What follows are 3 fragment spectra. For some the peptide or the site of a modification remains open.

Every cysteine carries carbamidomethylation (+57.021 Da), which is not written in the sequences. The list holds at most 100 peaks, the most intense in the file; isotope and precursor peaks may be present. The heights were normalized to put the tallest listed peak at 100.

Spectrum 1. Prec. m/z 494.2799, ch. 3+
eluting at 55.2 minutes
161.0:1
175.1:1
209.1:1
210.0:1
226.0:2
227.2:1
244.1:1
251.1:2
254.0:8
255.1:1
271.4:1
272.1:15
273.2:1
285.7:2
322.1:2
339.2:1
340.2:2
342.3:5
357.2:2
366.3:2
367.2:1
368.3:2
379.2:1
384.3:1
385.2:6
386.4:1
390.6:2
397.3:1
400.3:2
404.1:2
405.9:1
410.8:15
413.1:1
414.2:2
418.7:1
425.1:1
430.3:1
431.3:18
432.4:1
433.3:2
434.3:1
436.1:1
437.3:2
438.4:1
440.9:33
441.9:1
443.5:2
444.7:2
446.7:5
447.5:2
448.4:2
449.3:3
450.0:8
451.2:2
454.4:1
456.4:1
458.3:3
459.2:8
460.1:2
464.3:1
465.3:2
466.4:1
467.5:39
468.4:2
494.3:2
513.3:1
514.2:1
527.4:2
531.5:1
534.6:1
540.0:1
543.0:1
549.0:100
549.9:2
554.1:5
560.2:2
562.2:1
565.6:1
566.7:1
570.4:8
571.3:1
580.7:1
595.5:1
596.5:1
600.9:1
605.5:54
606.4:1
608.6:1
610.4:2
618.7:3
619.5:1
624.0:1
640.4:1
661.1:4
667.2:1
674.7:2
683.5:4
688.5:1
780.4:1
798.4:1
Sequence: (+27.99)-DQLYLHIGLKPR (0.65)
Peak labels: y9 2+ (549.0), y10 2+ or b10 2+ (605.5), y8 2+ (467.5), b2 or y2 (272.1), y7 2+ (410.8), y5 (570.4), b3 (385.2), y6 2+ (342.3), y6 (683.5), a3 (357.2), y5 isotope (571.3), b3 isotope (386.4)

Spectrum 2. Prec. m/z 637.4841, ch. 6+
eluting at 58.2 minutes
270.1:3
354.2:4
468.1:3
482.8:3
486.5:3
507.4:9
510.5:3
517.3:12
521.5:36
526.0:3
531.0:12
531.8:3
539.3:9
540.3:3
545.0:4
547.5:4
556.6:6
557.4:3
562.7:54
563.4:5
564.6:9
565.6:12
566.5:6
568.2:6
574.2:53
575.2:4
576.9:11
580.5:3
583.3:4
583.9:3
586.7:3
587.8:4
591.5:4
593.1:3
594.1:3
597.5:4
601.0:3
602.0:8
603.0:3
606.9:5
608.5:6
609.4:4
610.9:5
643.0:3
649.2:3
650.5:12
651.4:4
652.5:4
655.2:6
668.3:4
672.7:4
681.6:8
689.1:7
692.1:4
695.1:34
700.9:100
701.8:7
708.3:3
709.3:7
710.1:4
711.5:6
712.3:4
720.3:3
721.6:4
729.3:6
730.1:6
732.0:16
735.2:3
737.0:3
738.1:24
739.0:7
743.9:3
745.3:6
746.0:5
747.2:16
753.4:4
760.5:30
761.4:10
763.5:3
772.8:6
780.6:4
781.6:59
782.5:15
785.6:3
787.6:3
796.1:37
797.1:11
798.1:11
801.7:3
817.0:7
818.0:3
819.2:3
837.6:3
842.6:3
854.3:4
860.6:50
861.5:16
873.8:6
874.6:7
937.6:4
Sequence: GHSQHLEHLLFYGAEPGAQNASGNTALHICALYNK via the M+1 peak (0.95)
Peak labels: y20 3+ (700.9), y14 2+ (781.6), b15 2+ (860.6), b14 2+ (796.1), b13 2+ (760.5), y13 2+ or y21-H2O 3+ (738.1), b12 2+ (732.0), b11 2+ (650.5), b10 2+ (576.9)

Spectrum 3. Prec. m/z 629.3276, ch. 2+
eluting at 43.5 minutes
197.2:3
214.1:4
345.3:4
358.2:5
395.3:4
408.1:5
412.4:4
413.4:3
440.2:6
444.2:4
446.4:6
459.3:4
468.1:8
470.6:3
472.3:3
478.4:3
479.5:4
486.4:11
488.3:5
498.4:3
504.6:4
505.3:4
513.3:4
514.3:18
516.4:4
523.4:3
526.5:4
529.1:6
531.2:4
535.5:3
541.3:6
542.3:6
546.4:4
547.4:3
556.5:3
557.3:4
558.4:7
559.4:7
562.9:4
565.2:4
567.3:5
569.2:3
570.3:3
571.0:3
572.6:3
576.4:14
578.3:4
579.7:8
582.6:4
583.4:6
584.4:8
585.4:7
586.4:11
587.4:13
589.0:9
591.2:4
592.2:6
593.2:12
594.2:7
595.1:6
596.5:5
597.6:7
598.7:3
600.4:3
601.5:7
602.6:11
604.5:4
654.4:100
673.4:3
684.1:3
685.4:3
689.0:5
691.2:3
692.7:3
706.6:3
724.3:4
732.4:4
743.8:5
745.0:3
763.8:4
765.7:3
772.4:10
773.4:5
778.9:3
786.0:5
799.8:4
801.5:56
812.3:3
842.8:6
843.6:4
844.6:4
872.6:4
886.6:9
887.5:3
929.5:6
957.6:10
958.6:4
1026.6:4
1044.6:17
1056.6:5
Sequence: VNS(+27.99)GAFPAPIEK (0.85)
Peak labels: y6 (654.4), y7 (801.5), y10 (1044.6), b6-NH3 (587.4), y4 (486.4), b6-H2O (586.4), b8 (772.4), y11 2+ (579.7), b5-NH3 (440.2), y9 (929.5), a4 (358.2), b8 isotope (773.4), b2 (214.1), y5 (557.3), b2-NH3 (197.2)

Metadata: The study covers Mus musculus and Rattus norvegicus. Digested with trypsin. Fragmentation: CID. Expect fragment mass errors of up to 0.5 m/z.